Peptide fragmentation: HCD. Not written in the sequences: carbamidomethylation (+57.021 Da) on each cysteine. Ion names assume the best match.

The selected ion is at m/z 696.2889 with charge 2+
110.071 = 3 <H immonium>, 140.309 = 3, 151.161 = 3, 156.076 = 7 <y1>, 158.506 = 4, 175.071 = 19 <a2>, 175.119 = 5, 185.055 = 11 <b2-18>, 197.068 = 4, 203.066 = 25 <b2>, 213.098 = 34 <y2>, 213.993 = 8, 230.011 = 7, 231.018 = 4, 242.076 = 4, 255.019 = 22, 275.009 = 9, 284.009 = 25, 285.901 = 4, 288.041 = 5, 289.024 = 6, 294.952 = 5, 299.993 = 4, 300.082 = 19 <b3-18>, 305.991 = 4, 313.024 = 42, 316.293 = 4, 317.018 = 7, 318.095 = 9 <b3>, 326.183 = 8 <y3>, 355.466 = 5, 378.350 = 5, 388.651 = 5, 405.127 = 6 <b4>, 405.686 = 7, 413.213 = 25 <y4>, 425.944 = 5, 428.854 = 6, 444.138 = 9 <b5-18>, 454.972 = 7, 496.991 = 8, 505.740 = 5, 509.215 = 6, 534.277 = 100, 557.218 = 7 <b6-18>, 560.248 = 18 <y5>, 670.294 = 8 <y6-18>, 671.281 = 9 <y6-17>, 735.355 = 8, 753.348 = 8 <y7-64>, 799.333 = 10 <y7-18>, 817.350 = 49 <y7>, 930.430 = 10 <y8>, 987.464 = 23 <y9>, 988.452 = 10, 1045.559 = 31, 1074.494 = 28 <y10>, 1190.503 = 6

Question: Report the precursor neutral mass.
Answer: 1390.563 Da, which is the difference m/z − 1.00728 multiplied by 2.

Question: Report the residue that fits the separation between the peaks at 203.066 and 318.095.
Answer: They sit 115.029 apart, and that matches aspartate (D) (residue mass 115.027).

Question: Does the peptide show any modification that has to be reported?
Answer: Yes, the peptide bears oxidation on M9.

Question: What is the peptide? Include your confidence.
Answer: DSDSGLEQM[+15.9949]SIGH
Reliability: almost certain

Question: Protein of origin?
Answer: Myeloid leukemia factor 2 (MLF2, Q15773), residues 143 to 155.

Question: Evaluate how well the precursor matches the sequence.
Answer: Compared with the calculated m/z (696.2908), the error amounts to -2.7 ppm.

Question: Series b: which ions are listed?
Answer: b2, b3 and b4.

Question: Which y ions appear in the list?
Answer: y1, y2, y3, y4, y5, y7, y8, y9 and y10.